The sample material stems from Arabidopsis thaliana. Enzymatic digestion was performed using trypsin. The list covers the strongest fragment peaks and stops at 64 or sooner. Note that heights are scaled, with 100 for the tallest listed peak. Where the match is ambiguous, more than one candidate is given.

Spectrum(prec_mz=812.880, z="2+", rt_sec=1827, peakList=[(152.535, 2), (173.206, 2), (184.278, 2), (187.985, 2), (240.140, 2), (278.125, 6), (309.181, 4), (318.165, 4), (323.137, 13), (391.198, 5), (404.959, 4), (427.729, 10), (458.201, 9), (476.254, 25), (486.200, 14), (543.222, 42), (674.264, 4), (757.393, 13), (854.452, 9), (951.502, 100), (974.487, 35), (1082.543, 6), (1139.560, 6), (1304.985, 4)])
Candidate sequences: {"[Gln->pyro-Glu]-QPNYGMPPPGSQVNR": "high, 90%"}
Formula: C70H105N21O22S
Calculated mass: 1623.7464 Da
Intensity explained: 75%
Cleavages seen: 6 of 14
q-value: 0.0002
Precursor neutral mass: 1623.745 Da
Identified fragments: 323.137 b3+, 427.729 y8++, 476.254 y9++, 486.200 b4+, 543.222 b5+, 674.264 b6+, 757.393 y7+, 854.452 y8+, 951.502 y9+, 1082.543 y10+, 1139.560 y11+